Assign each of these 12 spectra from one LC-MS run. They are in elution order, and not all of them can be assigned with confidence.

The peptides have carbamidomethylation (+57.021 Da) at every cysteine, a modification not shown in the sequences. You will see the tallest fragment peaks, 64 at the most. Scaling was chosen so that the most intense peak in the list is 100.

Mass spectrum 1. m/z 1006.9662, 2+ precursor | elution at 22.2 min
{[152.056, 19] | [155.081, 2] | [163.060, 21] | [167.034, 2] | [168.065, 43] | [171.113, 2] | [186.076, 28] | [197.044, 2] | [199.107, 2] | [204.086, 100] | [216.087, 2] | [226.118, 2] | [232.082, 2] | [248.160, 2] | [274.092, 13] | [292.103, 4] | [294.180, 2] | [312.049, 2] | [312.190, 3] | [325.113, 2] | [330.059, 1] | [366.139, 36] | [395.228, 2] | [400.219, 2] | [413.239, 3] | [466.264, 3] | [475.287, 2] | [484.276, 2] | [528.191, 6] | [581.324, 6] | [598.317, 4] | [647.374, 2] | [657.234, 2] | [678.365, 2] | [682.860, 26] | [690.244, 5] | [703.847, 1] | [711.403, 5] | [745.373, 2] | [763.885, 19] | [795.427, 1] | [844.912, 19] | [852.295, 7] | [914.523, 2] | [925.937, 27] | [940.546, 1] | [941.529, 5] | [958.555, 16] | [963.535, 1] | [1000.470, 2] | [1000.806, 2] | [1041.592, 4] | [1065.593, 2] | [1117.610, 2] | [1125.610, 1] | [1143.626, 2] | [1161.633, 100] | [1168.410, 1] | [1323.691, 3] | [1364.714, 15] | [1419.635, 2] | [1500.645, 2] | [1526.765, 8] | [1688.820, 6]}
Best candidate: TPLTANITK plus an N-glycan near 1054 Da; its composition is open, 0.90
Observed mass: 2011.918 Da
Peak annotations: 1161.63 [Y1]; 204.09 [HexNAc]; 168.07 [HexNAc-2H2O]; 366.14 [HexHexNAc]; 186.08 [HexNAc-H2O]; 925.94 [Y5(2+)]; 682.86 [Y2(2+)]; 844.91 [Y4(2+)]; 763.89 [Y3(2+)]; 958.56 [Y0]; 1364.71 [Y2]; 1526.77 [Y3]; 1688.82 [Y4]; 528.19 [Hex2HexNAc]; 581.32 [Y1(2+)]; 711.40 [b_7]; 598.32 [b_6]; 312.19 [b_3]; 413.24 [b_4]; 466.26 [b_5-18]; 484.28 [b_5]; 199.11 [b_2]; 294.18 [b_3-18]; 475.29 [y_4]; 171.11 [a_2]; 395.23 [b_4-18]; 248.16 [y_2]; 647.37 [y_6]; 400.22 [LTAN internal]; 795.43 [b_8-17]

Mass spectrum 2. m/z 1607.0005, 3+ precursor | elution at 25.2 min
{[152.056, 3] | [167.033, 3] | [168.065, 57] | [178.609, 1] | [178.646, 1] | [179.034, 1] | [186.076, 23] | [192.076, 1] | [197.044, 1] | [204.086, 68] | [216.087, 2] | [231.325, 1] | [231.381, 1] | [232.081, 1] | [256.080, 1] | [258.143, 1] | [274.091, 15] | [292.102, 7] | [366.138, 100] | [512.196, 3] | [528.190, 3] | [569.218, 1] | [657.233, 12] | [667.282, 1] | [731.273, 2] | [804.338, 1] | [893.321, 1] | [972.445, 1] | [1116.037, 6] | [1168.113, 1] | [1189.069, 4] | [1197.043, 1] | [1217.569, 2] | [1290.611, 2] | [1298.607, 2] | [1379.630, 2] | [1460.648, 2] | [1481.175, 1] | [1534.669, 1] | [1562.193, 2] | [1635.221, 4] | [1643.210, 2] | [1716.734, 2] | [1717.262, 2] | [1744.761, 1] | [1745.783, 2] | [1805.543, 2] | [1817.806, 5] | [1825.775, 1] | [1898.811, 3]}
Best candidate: unidentified
Observed mass: 4817.980 Da

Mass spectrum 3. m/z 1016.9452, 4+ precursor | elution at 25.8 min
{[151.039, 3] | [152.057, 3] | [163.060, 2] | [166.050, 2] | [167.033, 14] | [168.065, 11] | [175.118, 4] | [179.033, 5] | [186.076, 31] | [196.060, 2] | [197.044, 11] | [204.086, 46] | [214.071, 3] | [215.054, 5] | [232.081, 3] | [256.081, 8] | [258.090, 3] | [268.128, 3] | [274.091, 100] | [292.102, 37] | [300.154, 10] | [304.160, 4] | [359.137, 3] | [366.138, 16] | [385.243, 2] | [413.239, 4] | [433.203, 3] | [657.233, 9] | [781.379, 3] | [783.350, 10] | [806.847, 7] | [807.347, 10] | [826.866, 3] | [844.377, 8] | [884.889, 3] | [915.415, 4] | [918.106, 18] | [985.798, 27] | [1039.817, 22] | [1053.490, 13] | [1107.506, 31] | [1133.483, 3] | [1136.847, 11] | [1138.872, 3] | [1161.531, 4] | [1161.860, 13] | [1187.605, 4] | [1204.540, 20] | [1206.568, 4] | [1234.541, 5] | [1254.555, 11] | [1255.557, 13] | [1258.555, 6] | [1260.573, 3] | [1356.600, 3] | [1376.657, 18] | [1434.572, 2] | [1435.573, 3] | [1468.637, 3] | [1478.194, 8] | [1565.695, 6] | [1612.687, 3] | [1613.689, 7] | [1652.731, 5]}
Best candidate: IGEIKEETTVSPPHTSMAPAQDEER, carrying O-linked sugar of composition HexNAc2Hex2NeuAc2 (+1312.455 Da) at an undetermined site, 0.90
Observed mass: 4063.752 Da
Peak annotations: 274.09 [NeuAc-H2O]; 204.09 [HexNAc]; 292.10 [NeuAc]; 186.08 [HexNAc-H2O]; 985.80 [Y1(3+)]; 918.11 [Y0(3+)]; 1376.66 [Y0(2+)]; 366.14 [HexHexNAc]; 168.07 [HexNAc-2H2O]; 300.15 [b_3]; 783.35 [y_14(2+)]; 657.23 [HexHexNAcNeuAc]; 1478.19 [Y1(2+)]; 844.38 [y_7]; 1565.70 [y_14]; 1652.73 [y_15]; 1234.54 [y_11]; 1161.53 [y_21-18(2+)]; 175.12 [y_1]; 915.42 [y_8]; 1187.61 [b_11]; 413.24 [b_4]; 304.16 [y_2]; 1133.48 [y_10]; 433.20 [y_3]; 1468.64 [y_13]; 826.87 [y_15(2+)]; 385.24 [a_4]

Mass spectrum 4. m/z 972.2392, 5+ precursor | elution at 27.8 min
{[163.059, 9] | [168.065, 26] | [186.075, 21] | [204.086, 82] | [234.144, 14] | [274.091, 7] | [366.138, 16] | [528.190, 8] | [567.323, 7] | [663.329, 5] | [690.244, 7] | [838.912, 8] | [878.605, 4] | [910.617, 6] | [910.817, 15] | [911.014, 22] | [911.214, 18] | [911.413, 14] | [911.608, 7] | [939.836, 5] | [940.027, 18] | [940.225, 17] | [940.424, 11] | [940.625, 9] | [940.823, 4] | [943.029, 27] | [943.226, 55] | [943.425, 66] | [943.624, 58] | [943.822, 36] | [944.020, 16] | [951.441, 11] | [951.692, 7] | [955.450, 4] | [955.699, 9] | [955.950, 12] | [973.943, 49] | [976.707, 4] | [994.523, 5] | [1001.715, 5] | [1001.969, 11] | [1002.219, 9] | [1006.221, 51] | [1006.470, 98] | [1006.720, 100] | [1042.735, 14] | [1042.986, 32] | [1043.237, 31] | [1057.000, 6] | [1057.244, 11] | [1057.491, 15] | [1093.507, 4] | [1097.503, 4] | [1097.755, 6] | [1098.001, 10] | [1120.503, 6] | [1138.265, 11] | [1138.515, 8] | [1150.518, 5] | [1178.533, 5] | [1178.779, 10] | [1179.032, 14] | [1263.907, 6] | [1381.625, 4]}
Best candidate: unassigned
Observed mass: 4856.160 Da

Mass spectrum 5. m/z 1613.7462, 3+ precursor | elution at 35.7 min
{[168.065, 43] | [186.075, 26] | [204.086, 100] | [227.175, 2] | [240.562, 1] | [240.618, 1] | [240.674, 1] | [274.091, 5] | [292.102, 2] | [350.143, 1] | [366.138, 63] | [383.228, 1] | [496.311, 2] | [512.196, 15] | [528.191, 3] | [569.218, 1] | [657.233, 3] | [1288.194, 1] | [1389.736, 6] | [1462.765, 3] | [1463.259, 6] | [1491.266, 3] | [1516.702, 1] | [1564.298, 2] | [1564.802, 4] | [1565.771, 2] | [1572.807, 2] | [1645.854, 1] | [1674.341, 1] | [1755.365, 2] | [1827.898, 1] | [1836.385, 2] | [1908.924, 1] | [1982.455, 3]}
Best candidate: unidentified
Observed mass: 4838.217 Da

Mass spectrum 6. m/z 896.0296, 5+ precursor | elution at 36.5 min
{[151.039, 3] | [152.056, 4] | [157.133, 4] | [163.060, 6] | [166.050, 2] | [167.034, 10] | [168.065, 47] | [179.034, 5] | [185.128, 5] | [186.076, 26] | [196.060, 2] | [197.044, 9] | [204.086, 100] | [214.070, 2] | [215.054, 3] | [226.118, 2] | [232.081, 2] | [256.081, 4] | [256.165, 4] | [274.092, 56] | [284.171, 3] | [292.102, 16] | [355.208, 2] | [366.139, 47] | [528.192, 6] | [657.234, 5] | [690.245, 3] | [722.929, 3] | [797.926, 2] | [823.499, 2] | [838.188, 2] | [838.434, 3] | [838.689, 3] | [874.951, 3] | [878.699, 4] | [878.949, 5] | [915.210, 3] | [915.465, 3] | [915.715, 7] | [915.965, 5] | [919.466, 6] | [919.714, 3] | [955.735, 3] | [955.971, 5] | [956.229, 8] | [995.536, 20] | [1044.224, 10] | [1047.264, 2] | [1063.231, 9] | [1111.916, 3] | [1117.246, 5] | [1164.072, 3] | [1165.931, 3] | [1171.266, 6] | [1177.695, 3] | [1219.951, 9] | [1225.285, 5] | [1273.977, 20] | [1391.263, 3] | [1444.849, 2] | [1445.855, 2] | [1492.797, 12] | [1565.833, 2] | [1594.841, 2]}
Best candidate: ALAYGEKN(HexNAc3Hex4Fuc1NeuAc1)LTFEGPLPEKIELLAHK, 0.90
Calculated mass: 4475.1140 Da; Mass error: -0.5 ppm; Observed mass: 4475.112 Da
Peak annotations: 204.09 [HexNAc]; 274.09 [NeuAc-H2O]; 366.14 [HexHexNAc]; 168.07 [HexNAc-2H2O]; 186.08 [HexNAc-H2O]; 995.54 [Y1(3+)]; 292.10 [NeuAc]; 1492.80 [Y1(2+)]; 1044.22 [Y1+Fuc(3+)]; 1063.23 [Y2(3+)]; 1171.27 [Y4(3+)]; 528.19 [Hex2HexNAc]; 1225.29 [Y5(3+)]; 878.95 [Y4(4+) M+1]; 1117.25 [Y3(3+)]; 915.97 [b_17(2+)]; 185.13 [b_2]; 657.23 [HexHexNAcNeuAc]; 878.70 [Y4(4+)]; 157.13 [a_2]; 256.17 [b_3]; 1177.70 [y_10]; 1111.92 [Y2+Fuc(3+)]; 284.17 [y_2]; 838.43 [Y3(4+) M+1]; 838.69 [Y3(4+) M+2]; 722.93 [y_13(2+)]; 1391.26 [Y0(2+)]; 1565.83 [Y1+Fuc(2+)]; 838.19 [Y3(4+)]; 355.21 [y_3]; 1445.86 [y_13 M+1]; 823.50 [y_7]; 1444.85 [y_13]

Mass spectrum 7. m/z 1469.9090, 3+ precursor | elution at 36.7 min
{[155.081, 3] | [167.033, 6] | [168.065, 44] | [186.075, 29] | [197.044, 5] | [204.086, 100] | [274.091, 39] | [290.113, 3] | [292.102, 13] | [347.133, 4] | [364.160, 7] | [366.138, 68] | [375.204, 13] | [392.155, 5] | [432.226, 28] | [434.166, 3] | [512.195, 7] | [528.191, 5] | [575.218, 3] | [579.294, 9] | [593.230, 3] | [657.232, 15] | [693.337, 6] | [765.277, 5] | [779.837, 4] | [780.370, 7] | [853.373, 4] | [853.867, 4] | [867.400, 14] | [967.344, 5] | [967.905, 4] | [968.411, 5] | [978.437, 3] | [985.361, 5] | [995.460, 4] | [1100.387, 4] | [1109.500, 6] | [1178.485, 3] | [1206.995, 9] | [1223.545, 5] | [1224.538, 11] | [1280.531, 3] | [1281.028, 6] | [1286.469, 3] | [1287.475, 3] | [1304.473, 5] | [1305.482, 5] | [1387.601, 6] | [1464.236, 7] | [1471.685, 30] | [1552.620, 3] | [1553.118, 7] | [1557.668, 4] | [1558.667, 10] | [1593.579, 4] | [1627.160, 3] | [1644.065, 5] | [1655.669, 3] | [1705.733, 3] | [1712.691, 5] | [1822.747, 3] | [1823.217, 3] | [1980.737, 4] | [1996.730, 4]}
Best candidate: no reliable match
Observed mass: 4406.705 Da

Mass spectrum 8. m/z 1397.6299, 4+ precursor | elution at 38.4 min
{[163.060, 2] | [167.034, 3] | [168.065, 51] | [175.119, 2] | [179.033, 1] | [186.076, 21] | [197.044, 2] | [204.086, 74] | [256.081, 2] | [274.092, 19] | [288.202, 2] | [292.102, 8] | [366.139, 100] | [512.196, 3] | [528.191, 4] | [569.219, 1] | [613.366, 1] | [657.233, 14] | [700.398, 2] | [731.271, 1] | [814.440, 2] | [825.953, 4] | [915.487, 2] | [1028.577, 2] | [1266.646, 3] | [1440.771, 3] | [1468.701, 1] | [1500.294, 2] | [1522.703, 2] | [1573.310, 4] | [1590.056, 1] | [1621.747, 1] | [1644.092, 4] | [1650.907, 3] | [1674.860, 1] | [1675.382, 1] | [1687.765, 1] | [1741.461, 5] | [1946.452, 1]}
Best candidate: RSN(HexNAc6Hex7Fuc1NeuAc1)YTPITNVPPEVTVLTNSPVELR at M+1, 0.90
Calculated mass: 5585.4811 Da; Observed mass: 5586.490 Da (M+1 peak)
Peak annotations: 366.14 [HexHexNAc]; 204.09 [HexNAc]; 168.07 [HexNAc-2H2O]; 186.08 [HexNAc-H2O]; 274.09 [NeuAc-H2O]; 657.23 [HexHexNAcNeuAc]; 292.10 [NeuAc]; 825.95 [y_15(2+)]; 528.19 [Hex2HexNAc]; 1573.31 [Y1+Fuc(2+)]; 512.20 [HexHexNAcFuc]; 1650.91 [y_15]; 1028.58 [y_9]; 175.12 [y_1]; 915.49 [y_8]; 700.40 [y_6]; 288.20 [y_2]; 814.44 [y_7]; 1500.29 [Y1(2+)]; 613.37 [y_5]; 1674.86 [Y2+Fuc(2+)]

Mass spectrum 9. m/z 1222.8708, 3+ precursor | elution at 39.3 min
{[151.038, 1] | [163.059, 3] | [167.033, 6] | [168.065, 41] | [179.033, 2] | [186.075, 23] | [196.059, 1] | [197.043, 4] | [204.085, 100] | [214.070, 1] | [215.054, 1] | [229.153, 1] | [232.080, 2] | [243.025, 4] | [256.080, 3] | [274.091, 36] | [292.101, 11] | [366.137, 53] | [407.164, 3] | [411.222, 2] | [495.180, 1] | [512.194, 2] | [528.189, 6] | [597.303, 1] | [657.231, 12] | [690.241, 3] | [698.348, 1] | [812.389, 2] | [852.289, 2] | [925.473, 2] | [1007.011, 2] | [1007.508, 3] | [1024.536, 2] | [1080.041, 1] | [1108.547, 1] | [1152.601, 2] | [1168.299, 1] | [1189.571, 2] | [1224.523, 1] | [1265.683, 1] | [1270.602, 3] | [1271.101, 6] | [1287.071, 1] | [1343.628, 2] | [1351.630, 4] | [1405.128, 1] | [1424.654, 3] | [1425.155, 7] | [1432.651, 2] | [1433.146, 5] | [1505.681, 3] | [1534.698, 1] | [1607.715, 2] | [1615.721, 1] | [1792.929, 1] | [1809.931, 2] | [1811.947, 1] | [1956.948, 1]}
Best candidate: LN(HexNAc3Hex5Fuc1NeuAc1)DTTLQVLNTWYTK, 0.90
Calculated mass: 3665.5864 Da; Mass error: +1.1 ppm; Observed mass: 3665.591 Da
Peak annotations: 204.09 [HexNAc]; 366.14 [HexHexNAc]; 168.07 [HexNAc-2H2O]; 274.09 [NeuAc-H2O]; 186.08 [HexNAc-H2O]; 657.23 [HexHexNAcNeuAc]; 292.10 [NeuAc]; 528.19 [Hex2HexNAc]; 1271.10 [Y4(2+) M+1]; 1351.63 [Y5(2+)]; 1007.51 [y_8-17]; 1270.60 [Y4(2+)]; 1809.93 [Y0]; 925.47 [y_7]; 1152.60 [y_9]; 812.39 [y_6]; 1189.57 [Y3(2+)]; 1024.54 [y_8]; 1007.01 [Y1(2+)]; 411.22 [y_3]; 512.19 [HexHexNAcFuc]; 1108.55 [Y2(2+)]; 1265.68 [y_10]; 698.35 [y_5]; 597.30 [y_4]; 1080.04 [Y1+Fuc(2+)]

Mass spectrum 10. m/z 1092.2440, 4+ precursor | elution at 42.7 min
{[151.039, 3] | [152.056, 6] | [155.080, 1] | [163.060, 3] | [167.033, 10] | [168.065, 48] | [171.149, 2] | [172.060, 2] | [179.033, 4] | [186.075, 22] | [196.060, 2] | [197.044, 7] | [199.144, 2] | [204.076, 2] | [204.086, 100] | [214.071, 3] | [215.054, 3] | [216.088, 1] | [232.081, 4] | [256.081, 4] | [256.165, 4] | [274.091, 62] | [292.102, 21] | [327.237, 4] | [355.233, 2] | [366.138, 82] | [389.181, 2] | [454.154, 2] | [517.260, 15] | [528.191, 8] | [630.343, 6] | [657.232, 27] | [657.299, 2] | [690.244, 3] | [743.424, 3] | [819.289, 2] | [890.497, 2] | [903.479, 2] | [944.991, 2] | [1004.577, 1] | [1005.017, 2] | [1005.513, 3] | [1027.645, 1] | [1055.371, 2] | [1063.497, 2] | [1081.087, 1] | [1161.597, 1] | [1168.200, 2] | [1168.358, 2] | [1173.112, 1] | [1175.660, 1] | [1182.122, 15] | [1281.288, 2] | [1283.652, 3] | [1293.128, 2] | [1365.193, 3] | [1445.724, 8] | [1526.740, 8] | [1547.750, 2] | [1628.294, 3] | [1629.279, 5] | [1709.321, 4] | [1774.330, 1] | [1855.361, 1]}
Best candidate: VVGVPYQGN(HexNAc4Hex5NeuAc2)ATALFILPSEGK at M+1, 0.90
Calculated mass: 4363.9351 Da; Observed mass: 4364.947 Da (M+1 peak)
Peak annotations: 204.09 [HexNAc]; 366.14 [HexHexNAc]; 274.09 [NeuAc-H2O]; 168.07 [HexNAc-2H2O]; 657.23 [HexHexNAcNeuAc]; 186.08 [HexNAc-H2O]; 292.10 [NeuAc]; 517.26 [y_5]; 1182.12 [Y1(2+)]; 1526.74 [Y5(2+)]; 528.19 [Hex2HexNAc]; 1445.72 [Y4(2+)]; 630.34 [y_6]; 327.24 [a_4]; 256.17 [b_3]; 743.42 [y_7]; 1283.65 [Y2(2+)]; 199.14 [b_2]; 389.18 [PYQ internal]; 903.48 [y_17(2+)]; 171.15 [a_2]; 355.23 [b_4]; 890.50 [y_8]; 1175.66 [y_11]

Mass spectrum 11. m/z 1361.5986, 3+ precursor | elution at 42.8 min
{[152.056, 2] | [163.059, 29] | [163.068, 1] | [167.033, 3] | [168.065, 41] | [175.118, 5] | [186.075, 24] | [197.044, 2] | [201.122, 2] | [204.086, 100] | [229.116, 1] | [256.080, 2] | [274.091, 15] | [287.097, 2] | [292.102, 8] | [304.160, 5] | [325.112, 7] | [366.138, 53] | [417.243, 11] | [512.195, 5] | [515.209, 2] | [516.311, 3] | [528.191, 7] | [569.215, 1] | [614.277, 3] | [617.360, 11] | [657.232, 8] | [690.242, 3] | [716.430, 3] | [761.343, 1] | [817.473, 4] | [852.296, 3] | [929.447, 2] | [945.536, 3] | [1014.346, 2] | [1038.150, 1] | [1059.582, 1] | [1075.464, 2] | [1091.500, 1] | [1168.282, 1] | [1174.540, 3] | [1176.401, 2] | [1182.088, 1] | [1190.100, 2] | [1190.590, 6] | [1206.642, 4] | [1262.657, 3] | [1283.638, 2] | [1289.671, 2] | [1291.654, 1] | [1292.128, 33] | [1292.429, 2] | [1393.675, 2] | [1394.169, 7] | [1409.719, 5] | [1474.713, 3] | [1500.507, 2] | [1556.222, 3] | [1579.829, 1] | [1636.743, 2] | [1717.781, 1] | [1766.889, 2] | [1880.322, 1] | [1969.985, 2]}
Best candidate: not identified
Observed mass: 4081.774 Da

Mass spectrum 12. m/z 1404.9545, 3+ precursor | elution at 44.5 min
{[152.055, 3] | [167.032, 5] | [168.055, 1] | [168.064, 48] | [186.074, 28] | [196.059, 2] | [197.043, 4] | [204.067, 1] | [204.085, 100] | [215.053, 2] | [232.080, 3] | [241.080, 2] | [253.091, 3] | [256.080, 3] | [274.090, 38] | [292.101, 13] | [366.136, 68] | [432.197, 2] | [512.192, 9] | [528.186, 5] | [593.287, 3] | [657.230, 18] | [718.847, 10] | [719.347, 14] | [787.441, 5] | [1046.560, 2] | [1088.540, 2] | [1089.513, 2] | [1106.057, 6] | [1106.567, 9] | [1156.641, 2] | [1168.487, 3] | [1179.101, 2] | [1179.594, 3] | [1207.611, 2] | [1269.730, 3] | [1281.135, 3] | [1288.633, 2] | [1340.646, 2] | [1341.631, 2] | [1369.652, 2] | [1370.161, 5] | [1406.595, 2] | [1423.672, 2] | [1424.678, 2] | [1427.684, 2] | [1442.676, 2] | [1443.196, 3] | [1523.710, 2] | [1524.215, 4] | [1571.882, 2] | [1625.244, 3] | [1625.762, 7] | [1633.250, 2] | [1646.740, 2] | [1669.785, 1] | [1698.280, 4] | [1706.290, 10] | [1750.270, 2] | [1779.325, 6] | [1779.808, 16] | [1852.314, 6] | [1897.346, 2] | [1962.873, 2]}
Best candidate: DHNATSILQQLPLLSAMR plus an N-glycan near 2205 Da; its composition is open, 0.90
Observed mass: 4211.842 Da
Peak annotations: 204.09 [HexNAc]; 366.14 [HexHexNAc]; 168.06 [HexNAc-2H2O]; 274.09 [NeuAc-H2O]; 186.07 [HexNAc-H2O]; 657.23 [HexHexNAcNeuAc]; 292.10 [NeuAc]; 1106.57 [Y1(2+) M+1]; 1106.06 [Y1(2+)]; 1370.16 [Y4(2+) M+1]; 787.44 [y_7]; 528.19 [Hex2HexNAc]; 1269.73 [y_11]; 253.09 [b_2]; 1369.65 [Y4(2+)]; 1156.64 [y_10]; 1207.61 [Y2(2+)]; 1288.63 [Y3(2+)]

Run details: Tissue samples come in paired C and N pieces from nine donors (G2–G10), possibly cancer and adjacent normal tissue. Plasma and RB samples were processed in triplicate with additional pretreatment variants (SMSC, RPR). Proteins were subjected to digestion with trypsin. Fragmentation | HCD.